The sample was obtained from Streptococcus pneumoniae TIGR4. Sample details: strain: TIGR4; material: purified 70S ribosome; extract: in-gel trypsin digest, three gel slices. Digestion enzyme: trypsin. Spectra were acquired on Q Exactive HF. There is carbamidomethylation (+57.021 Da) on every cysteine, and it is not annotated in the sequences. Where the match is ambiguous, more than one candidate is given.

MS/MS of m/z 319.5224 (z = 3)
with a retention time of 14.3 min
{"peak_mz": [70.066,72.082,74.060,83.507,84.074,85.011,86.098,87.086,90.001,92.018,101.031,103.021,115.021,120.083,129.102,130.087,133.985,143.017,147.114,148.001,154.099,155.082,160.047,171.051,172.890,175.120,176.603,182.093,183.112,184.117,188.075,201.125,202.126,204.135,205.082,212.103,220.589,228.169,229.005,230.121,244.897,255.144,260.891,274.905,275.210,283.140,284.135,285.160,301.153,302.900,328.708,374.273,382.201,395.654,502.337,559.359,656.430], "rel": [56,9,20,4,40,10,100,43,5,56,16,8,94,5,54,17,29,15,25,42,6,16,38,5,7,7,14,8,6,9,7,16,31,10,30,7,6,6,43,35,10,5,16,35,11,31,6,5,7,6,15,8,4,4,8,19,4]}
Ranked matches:
1) QATPGGAVKK, 0.99
Modified residues: none; Chemical formula: C41H73N13O13; Monoisotopic mass: 955.5451 Da; Precursor mass error: +0.3 ppm; Backbone bonds with an ion: 6 of 9; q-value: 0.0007; Protein match: Large ribosomal subunit protein uL14 (rplN, P0A473); Protein positions: 45-54; Organism: Streptococcus pneumoniae; Neutral mass: 955.545 Da; Order not fixed by the main ion series: Q1-T3, G6-A7
Explained peaks:
m/z 70.07: imm P
m/z 72.08: imm V
m/z 74.06: y1²⁺
m/z 129.10: y1-H2O
m/z 130.09: y1-NH3
m/z 147.11: y1
m/z 182.09: b2-H2O
m/z 212.10: int. PGG
m/z 275.21: y2
m/z 283.14: b3-H2O
m/z 285.16: int. GGAV
m/z 301.15: b3
m/z 328.71: y7²⁺
m/z 374.27: y3
m/z 502.34: y5
m/z 559.36: y6